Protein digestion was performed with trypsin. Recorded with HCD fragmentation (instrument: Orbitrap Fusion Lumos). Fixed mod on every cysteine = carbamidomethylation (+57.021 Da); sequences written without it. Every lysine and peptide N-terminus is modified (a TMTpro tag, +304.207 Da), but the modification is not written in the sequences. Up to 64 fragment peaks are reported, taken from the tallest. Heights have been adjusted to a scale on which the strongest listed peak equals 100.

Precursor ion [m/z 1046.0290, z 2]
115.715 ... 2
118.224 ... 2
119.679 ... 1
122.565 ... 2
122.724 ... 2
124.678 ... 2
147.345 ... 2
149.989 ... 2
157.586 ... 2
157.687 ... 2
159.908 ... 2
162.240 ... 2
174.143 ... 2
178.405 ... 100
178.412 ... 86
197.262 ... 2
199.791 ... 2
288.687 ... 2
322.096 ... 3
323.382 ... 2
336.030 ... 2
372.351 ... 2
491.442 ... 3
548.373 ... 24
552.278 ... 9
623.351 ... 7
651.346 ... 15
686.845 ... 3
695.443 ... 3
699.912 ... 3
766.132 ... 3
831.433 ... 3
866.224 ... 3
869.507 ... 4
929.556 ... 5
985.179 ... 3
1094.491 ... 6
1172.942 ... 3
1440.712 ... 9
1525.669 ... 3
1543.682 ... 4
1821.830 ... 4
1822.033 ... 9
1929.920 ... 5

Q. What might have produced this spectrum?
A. SCVPCADQSSFPK
Confidence: near certain, 99%

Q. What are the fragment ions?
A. y2 +PK 548.373, y3 +F 695.443, y5 +SS 869.507, y10 1440.712, b2 +SC 552.278, b3 +V 651.346, b7 1094.491, b11 1543.682, b11-H2O 1525.669, a3 623.351

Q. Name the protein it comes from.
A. Serotransferrin (TF, Q29443, Bos taurus), residues 175 to 187.